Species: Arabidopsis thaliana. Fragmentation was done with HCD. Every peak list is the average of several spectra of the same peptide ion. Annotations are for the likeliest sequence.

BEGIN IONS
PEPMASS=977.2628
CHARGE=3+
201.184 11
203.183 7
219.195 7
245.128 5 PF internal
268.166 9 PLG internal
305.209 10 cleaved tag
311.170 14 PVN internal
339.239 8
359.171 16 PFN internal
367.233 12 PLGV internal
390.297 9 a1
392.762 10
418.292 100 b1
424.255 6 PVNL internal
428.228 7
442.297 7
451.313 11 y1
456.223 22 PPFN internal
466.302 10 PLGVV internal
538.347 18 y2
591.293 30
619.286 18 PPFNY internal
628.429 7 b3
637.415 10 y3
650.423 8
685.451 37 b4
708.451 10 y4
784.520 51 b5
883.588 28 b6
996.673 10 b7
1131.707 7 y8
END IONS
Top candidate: [+304.2054]-IPLGVVLAIPPFNYPVNLAVSK[+304.2054]
Assignment confidence: firm
PTMs: an iTRAQ 8-plex tag on the N-terminus and an iTRAQ 8-plex tag on K22
Formula: C127[13C]14H229N31[15N]2O33
Matched intensity: 82%
Source protein: NADP-dependent glyceraldehyde-3-phosphate dehydrogenase (ALDH11A3, Q1WIQ6)
Organism: Arabidopsis thaliana